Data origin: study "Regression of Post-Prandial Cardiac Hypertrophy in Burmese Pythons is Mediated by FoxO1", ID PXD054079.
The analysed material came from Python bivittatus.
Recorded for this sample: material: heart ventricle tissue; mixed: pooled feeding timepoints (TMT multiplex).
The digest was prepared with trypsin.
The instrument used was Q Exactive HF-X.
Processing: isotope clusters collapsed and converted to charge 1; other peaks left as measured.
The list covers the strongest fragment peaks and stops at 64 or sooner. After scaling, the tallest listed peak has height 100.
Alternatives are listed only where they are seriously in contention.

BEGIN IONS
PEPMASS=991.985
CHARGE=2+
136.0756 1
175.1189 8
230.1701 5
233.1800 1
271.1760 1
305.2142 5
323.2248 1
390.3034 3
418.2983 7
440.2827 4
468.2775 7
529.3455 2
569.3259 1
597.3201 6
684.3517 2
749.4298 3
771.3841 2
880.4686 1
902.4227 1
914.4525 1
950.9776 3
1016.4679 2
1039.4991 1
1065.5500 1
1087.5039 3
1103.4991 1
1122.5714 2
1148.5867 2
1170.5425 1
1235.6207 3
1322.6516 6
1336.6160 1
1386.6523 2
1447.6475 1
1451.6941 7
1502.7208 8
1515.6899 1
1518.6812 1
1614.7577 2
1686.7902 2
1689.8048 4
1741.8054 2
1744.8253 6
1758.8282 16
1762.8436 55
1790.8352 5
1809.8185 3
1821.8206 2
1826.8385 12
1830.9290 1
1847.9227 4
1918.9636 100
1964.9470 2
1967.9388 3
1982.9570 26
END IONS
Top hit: [TMTpro]-YESSM[Oxidation]NAMGYGALIR 0.60 / [TMTpro]-YESSMNAM[Oxidation]GYGALIR 0.30
The site of the modification is ambiguous.
Species: Python bivittatus | Neutral mass: 1981.955 Da
Ion assignments for the leading candidate: 175.1189 = y1+, 529.3455 = y5+, 749.4298 = y7+, 880.4686 = y8+, 1065.5500 = y10+, 1386.6523 = y13+, 1515.6899 = y14+, 468.2775 = b1+, 597.3201 = b2+, 684.3517 = b3+, 771.3841 = b4+, 1103.4991 = b7+, 271.1760 = y2-NH3+, 1148.5867 = y11-CH4SO+, 1235.6207 = y12-CH4SO+, 1322.6516 = y13-CH4SO+, 1451.6941 = y14-CH4SO+, 1039.4991 = b7-CH4SO+, 1170.5425 = b8-CH4SO+, 1447.6475 = b11-CH4SO+, 1518.6812 = b12-CH4SO+, 1790.8352 = b14-H2O+, 440.2827 = a1+, 569.3259 = a2+, 1982.9570 = precursor+, 136.0756 = Y immonium, 305.2142 = whole tag